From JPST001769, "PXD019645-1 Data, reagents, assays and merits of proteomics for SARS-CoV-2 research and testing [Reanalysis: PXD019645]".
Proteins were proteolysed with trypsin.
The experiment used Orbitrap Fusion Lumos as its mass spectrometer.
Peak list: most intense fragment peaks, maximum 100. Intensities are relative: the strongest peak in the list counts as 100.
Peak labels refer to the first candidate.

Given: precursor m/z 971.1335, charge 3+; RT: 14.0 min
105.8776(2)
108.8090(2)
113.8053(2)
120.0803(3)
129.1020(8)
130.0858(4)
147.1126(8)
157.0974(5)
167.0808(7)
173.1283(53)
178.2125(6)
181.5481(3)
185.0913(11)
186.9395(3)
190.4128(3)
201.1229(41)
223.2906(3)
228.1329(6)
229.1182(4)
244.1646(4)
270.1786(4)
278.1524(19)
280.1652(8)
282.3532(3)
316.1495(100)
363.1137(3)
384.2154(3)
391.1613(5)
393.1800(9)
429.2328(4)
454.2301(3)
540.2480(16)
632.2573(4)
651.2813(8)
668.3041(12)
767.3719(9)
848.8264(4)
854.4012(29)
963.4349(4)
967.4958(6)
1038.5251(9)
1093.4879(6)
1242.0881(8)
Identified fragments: b3 at 316.1495, a2 at 173.1283, b2 at 201.1229, y7 at 854.4012, y2 at 278.1524, y4 at 540.2480, y5 at 668.3041, PS internal at 185.0913, y3 at 393.1800, y6 at 767.3719, y9 at 1038.5251, y24²⁺ at 1242.0881, y1-H2O at 129.1020, y1 at 147.1126, y5-NH3 at 651.2813, PS-H2O internal at 167.0808, y8 at 967.4958, y21²⁺ at 1093.4879, VQ internal at 228.1329, VG internal at 157.0974, QFD internal at 391.1613, b4 at 429.2328, LD internal at 229.1182, y1-NH3 at 130.0858, F immonium at 120.0803
Suggested sequence: SLDLPSIGGSSVGKEDSEDALSVQFDMK
Est. probability: 70%
Runners-up: SLDLPSLGGSSVGKEDSEDALSVQFDMK, 15%